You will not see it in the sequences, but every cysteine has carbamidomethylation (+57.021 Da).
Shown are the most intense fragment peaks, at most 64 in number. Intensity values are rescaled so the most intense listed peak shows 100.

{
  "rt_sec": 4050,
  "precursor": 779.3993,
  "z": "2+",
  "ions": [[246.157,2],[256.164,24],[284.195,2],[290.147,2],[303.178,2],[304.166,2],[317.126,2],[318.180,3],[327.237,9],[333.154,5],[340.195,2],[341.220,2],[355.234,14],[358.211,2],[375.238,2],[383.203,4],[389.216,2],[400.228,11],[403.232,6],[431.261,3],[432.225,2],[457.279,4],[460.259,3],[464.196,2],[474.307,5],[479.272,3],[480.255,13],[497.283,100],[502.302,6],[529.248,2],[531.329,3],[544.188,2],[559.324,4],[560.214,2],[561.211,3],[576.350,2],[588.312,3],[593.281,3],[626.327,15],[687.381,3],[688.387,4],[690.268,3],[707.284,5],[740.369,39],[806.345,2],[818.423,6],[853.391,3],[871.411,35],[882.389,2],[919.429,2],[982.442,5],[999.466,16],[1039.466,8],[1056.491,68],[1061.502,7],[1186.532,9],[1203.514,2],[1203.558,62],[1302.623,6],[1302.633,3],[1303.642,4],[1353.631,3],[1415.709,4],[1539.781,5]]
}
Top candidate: AALVFGQMNEPPGAR
Conf.: 99%
Other candidates: none
Chemical formula: C68H108N20O20S | Precursor error: +4.6 ppm | Share of listed intensity explained: 86% | Protein match: ATP synthase subunit beta, mitochondrial (atp2, P22068) | Position in protein: 261-275 | Species: Schizosaccharomyces pombe | Order not fixed by the main ion series: A14-R15
Assignments:
246.157 y2
303.178 y3
400.228 y4
497.283 y5
626.327 y6
740.369 y7
871.411 y8
999.466 y9
1056.491 y10
1203.558 y11
1302.623 y12
1415.709 y13
256.164 b3
355.234 b4
502.302 b5
559.324 b6
687.381 b7
818.423 b8
1061.502 b10
383.203 y4-17
480.255 y5-17
853.391 y8-18
982.442 y9-17
1039.466 y10-17
1186.532 y11-17
593.281 y11-18^2
327.237 a4
474.307 a5
531.329 a6
284.195 internal ALV
304.166 internal VFG
317.126 internal GQM
333.154 internal FGQ
432.225 internal VFGQ
464.196 internal FGQM

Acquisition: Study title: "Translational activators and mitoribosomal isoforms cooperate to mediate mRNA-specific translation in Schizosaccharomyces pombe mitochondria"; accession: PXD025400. The analysed material came from Schizosaccharomyces pombe 927. Sample conditions: material: mitochondria; extract: anti-cMyc immunoprecipitate. The peptides result from digestion with trypsin. The spectra were recorded on timsTOF Pro.